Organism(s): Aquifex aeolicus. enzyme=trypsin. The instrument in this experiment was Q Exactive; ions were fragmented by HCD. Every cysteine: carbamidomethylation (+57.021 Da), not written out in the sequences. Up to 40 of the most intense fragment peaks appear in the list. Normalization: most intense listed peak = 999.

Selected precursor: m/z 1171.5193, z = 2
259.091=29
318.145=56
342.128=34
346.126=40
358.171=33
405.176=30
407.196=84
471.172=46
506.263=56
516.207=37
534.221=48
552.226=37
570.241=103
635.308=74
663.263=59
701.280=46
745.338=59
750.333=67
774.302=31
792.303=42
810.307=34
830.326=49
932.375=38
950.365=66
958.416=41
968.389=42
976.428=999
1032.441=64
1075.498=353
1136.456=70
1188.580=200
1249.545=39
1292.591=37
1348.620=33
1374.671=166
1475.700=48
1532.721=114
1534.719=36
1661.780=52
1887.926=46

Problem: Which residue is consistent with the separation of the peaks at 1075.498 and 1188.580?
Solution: The observed gap, 113.082, agrees with the residue mass of leucine or isoleucine (L/I), 113.084.

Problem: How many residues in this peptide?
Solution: Its length is 20 residues.

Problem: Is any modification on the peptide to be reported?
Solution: Modifications to report: none.

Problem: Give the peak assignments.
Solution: internal-EE = 259.091, b3-H2O = 318.145, internal-PED = 342.128, internal-SEE = 346.126, b4-H2O = 405.176, y3 = 407.196, internal-PEDE = 471.172, y4 = 506.263, b5-H2O = 534.221, b5 = 552.226, internal-PEDEV = 570.241, y5 = 635.308, b6-H2O = 663.263, internal-PEDEVM = 701.280, y6 = 750.333, b7-H2O = 792.303, b7 = 810.307, b9-H2O = 950.365, y8-H2O = 958.416, b9 = 968.389, y8 = 976.428, y9 = 1075.498, b10-H2O = 1136.456, y10 = 1188.580, b11-H2O = 1249.545, b12-H2O = 1348.620, y11 = 1374.671, y12 = 1475.700, y13 = 1532.721, y14 = 1661.780

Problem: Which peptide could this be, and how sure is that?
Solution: STFSEEEGTWIVPEDEVMEK (confidence 0.99)

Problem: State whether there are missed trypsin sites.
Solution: No missed sites.

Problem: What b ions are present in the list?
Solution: b5, b7 and b9.

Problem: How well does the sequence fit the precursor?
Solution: A theoretical m/z of 1171.5227 puts the error at -2.9 ppm.

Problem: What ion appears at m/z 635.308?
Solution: At m/z 635.308 the ion is y5, which denotes the last 5 residues (EVMEK), charge 1+.